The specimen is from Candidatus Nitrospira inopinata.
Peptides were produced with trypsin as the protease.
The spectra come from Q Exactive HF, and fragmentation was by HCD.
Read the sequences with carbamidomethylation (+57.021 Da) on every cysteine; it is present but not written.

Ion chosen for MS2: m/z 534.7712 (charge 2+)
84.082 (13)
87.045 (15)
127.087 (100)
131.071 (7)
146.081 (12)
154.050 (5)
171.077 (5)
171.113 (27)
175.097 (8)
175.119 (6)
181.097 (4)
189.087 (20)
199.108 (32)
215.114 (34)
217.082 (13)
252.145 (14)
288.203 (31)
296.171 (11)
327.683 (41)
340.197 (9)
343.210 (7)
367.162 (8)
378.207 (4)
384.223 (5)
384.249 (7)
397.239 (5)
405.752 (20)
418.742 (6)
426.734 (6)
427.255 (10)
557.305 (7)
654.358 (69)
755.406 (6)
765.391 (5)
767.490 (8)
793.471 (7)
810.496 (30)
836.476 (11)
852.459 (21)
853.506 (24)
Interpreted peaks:
* 654.36 = y6+
* 327.68 = y6++
* 288.20 = y2+
* 852.46 = y8+
* 189.09 = a2+
* 217.08 = b2+
* 367.16 = int PGPD
* 557.31 = y5+
* 755.41 = y7+
* 175.12 = y1+
* 426.73 = y8++
* 378.21 = y7++
Top candidate: SEPTPGPDIR (confident, 99%)
Chemical formula: C45H73N13O17
Error: +2.9 ppm
From protein: Probable cytosol aminopeptidase (pepA, A0A0S4KS88)
Measured neutral mass: 1067.528 Da